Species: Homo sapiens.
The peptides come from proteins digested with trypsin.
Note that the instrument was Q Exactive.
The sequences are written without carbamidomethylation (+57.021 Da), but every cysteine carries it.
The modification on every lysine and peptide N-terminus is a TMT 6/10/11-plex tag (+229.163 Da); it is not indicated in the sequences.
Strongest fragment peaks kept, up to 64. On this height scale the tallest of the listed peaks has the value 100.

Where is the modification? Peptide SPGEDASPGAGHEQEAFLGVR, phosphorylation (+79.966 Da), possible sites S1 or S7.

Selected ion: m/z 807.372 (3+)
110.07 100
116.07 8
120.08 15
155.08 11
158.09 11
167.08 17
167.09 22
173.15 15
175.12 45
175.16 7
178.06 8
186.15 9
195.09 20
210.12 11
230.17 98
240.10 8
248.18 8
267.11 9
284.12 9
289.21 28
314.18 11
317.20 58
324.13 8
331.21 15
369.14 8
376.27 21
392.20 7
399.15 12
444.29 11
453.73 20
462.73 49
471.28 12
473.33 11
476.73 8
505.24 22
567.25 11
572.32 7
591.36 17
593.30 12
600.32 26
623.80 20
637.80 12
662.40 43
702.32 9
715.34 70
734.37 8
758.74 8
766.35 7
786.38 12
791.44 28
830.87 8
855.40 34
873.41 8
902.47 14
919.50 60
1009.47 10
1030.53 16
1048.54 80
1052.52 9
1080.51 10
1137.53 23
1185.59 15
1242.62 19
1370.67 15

S7 bears the modification, and the peptide is SPGEDAS[Phospho]PGAGHEQEAFLGVR. Evidence: b1 at 317.20, b4 at 600.32 and b5 at 715.34. Fits S7. Does not fit S1.

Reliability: firm
Matched peaks: 175.12: y1 +R; 331.21: y3 +GV; 444.29: y4 +L; 591.36: y5 +F; 662.40: y6 +A; 791.44: y7 +E; 919.50: y8 +Q; 1048.54: y9 +E; 1185.59: y10 +H; 593.30: y10²⁺; 1242.62: y11 +G; 1370.67: y13 +GA; 734.37: y14²⁺ +P; 317.20: b1 +S; 471.28: b3 +PG; 600.32: b4 +E; 715.34: b5 +D; 786.38: b6 +A; 158.09: y1-NH3; 314.18: y3-NH3; 902.47: y8-NH3; 1030.53: y9-H2O; 855.40: b7-H3PO4; 1009.47: b9-H3PO4; 1080.51: b10-H3PO4; 1137.53: b11-H3PO4; 637.80: b12-H3PO4²⁺; 702.32: b13-H3PO4²⁺; 766.35: b14-H3PO4²⁺; 830.87: b15-H3PO4²⁺; 289.21: a1; 572.32: a4; 155.08: int(PG); 167.09: int(GH-CO); 195.09: int(GH); 267.11: int(HE); 284.12: int(PGE); 324.13: int(GHE); 399.15: int(PGED); 110.07: imm(H); 120.08: imm(F); 230.17: whole tag